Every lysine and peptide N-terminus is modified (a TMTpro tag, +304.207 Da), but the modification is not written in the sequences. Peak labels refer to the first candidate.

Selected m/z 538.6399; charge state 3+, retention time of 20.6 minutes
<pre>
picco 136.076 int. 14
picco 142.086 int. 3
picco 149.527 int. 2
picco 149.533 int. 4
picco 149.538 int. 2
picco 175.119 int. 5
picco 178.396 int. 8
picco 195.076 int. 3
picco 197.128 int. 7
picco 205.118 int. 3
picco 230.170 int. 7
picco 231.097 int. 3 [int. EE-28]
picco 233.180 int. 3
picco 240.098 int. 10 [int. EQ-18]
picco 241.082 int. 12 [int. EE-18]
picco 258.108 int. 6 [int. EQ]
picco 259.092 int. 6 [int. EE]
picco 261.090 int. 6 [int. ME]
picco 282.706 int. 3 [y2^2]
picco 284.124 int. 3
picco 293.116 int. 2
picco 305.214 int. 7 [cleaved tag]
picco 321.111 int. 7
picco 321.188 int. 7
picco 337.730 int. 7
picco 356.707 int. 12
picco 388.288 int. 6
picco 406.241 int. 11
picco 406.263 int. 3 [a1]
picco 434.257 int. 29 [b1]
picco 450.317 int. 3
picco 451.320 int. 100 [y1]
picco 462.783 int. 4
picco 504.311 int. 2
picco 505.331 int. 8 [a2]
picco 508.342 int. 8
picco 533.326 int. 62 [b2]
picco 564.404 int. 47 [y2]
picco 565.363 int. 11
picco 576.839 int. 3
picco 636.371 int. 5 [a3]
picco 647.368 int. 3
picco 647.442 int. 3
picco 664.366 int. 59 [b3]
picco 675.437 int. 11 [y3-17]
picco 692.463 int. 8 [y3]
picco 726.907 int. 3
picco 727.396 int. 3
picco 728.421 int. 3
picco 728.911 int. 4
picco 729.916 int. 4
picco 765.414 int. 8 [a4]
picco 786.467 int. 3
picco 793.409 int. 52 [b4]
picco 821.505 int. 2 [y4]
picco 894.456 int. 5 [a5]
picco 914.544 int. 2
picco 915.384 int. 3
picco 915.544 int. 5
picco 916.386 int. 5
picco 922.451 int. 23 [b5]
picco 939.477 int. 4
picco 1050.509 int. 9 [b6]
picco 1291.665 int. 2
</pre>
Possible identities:
- EVMEEQLK (99%)
Mods: only the fixed ones
Calculated mass: 1612.8991 Da
Cleavages seen: 7 of 7
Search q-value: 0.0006
Protein: Ribosomal RNA-processing protein 17 (RRP17, Q04031)
Location: 79-86
Species: Saccharomyces cerevisiae
Neutral mass: 1612.898 Da
Residues the ladder does not order: none

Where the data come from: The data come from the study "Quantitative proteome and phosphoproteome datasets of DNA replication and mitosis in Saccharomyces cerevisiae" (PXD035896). This one is from Saccharomyces cerevisiae. The sample: strain: W303; material: cells; genotype: wild type; medium: YEPD (yeast extract, peptone, glucose); method: TMT isobaric labelling. The digestion used trypsin. Frag. method: HCD.